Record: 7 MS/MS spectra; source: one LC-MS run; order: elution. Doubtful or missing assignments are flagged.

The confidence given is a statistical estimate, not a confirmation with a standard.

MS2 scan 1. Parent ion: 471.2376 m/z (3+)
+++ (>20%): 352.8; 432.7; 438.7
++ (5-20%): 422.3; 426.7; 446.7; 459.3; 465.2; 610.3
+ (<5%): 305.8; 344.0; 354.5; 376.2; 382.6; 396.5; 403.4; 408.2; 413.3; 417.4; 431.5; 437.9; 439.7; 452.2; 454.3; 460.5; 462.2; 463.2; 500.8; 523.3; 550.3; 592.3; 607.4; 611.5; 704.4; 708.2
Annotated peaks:
m/z 463.2: y2 +SK[TMT6plex]
m/z 607.4: y4 +GS
m/z 704.4: y5 +P
m/z 352.8: y5 2+
m/z 454.3: b2 +[TMT6plex]-SH
m/z 610.3: b4-H3PO4
m/z 305.8: b4-H3PO4 2+
m/z 426.7: b7-H3PO4 2+
m/z 438.7: p-H3PO4 3+
m/z 465.2: p-H2O 3+
m/z 611.5: b4-H3PO4 M+1
Leading candidate: [TMT6plex]-SHSS[Phospho]PGSSK[TMT6plex] 35% / [TMT6plex]-SHS[Phospho]SPGSSK[TMT6plex] 35% / [TMT6plex]-S[Phospho]HSSPGSSK[TMT6plex] 25%
The doubt is over which residue is modified.

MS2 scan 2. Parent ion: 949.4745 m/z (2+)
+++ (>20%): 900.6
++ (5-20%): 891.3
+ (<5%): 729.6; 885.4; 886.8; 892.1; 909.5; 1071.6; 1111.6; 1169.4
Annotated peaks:
m/z 729.6: y4
m/z 1169.4: b8
m/z 1071.6: b8-H3PO4
m/z 900.6: p-H3PO4 2+
Leading candidate: [TMT6plex]-SS[Phospho]SSERPEPQQK[TMT6plex] 15% / [TMT6plex]-S[Phospho]SSSERPEPQQK[TMT6plex] 15% / [TMT6plex]-SSS[Phospho]SERPEPQQK[TMT6plex] 15% / [TMT6plex]-SSSS[Phospho]ERPEPQQK[TMT6plex] 10%
The doubt is over which residue is modified.

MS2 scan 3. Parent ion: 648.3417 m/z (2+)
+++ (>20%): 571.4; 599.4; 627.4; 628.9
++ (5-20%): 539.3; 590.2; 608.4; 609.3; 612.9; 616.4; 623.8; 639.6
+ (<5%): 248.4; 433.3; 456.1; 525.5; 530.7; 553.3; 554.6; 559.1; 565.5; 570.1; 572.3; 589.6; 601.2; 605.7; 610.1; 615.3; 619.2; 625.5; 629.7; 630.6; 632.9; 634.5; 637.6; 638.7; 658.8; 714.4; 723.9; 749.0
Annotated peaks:
m/z 627.4: y4
m/z 714.4: y5 +S
m/z 571.4: b5-H3PO4
m/z 599.4: p-H3PO4 2+
m/z 639.6: p-H2O 2+
m/z 572.3: b5-H3PO4 M+1
Leading candidate: [TMT6plex]-S[Phospho]GAGSPPGK[TMT6plex] 55% / [TMT6plex]-SGAGS[Phospho]PPGK[TMT6plex] 40%
The doubt is over which residue is modified.

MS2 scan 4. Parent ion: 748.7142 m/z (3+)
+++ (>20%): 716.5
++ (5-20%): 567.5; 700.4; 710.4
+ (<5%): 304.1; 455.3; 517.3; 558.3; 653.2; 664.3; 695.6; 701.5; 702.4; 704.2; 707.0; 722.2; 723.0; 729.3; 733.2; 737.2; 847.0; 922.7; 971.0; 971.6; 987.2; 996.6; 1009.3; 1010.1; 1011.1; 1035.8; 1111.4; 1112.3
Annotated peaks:
m/z 567.5: y7 2+
m/z 704.2: y10 2+ +TGD
m/z 1111.4: b8
m/z 716.5: p-H3PO4 3+
m/z 1112.3: b8 M+1
Leading candidate: [TMT6plex]-RS[Phospho]PTSTGDTELK[TMT6plex]EER 80% / [TMT6plex]-RSPTS[Phospho]TGDTELK[TMT6plex]EER 10% / [TMT6plex]-RSPT[Phospho]STGDTELK[TMT6plex]EER 5%
The doubt is over which residue is modified.

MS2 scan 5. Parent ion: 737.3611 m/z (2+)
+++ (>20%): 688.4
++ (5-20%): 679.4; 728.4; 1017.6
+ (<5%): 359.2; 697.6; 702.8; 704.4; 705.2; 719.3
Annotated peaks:
m/z 359.2: y3 +PSR
m/z 1017.6: b9-H3PO4
m/z 688.4: p-H3PO4 2+
m/z 728.4: p-H2O 2+
Leading candidate: [TMT6plex]-TSVSSVSAS[Phospho]PSR 30% / [TMT6plex]-TSVS[Phospho]SVSASPSR 5% / [TMT6plex]-TSVSS[Phospho]VSASPSR 5% / [TMT6plex]-TS[Phospho]VSSVSASPSR 5%
The doubt is over which residue is modified.

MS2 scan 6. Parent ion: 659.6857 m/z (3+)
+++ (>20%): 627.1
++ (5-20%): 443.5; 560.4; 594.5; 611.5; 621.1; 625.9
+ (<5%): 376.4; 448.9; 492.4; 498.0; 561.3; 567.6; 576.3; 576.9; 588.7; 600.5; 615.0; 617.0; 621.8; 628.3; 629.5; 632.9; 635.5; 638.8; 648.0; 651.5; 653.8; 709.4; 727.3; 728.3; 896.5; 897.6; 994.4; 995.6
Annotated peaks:
m/z 560.4: y3 +PSK[TMT6plex]
m/z 727.3: y4 +S[Phospho]
m/z 994.4: y7 +PAV
m/z 498.0: y7 2+
m/z 576.3: b7 2+
m/z 625.9: b8 2+ +V
m/z 896.5: y7-H3PO4
m/z 443.5: b5-H3PO4 2+
m/z 576.9: b8-H3PO4 2+
m/z 627.1: p-H3PO4 3+
m/z 561.3: y3 M+1
m/z 897.6: y7-H3PO4 M+1
m/z 995.6: y7 M+1
Leading candidate: [TMT6plex]-AGTK[TMT6plex]S[Phospho]PAVS[Phospho]PSK[TMT6plex] 90% / [TMT6plex]-AGT[Phospho]K[TMT6plex]SPAVS[Phospho]PSK[TMT6plex] 5%
The doubt is over which residue is modified.

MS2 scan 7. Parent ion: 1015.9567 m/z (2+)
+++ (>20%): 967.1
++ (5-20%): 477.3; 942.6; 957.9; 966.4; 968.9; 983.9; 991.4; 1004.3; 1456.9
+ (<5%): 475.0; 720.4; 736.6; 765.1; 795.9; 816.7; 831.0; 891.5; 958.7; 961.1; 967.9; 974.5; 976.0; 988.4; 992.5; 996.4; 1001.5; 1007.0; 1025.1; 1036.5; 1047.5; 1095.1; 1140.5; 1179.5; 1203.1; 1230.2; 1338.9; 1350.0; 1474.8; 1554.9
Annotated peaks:
m/z 477.3: y4
m/z 991.4: y10
m/z 765.1: y15 2+
m/z 974.5: y10-NH3
m/z 795.9: y16-H3PO4 2+
m/z 942.6: b7-H3PO4
m/z 1456.9: b13-H3PO4
m/z 967.1: p-H3PO4 2+
m/z 1007.0: p-H2O 2+
m/z 992.5: y10 M+1
Leading candidate: [TMT6plex]-IC[Carbamidomethyl]LEAGS[Phospho]PTGSGDQSSR 90%

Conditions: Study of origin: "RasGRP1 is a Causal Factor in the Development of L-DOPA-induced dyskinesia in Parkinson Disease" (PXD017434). The sample originates from Mus musculus. The sample: material: striatum; treatment: L-DOPA; extract: phosphopeptide enrichment (Fe-NTA). The proteins had been digested by trypsin. These are CID spectra acquired on Orbitrap Fusion. The fragment scans are low resolution (about ±0.5 m/z).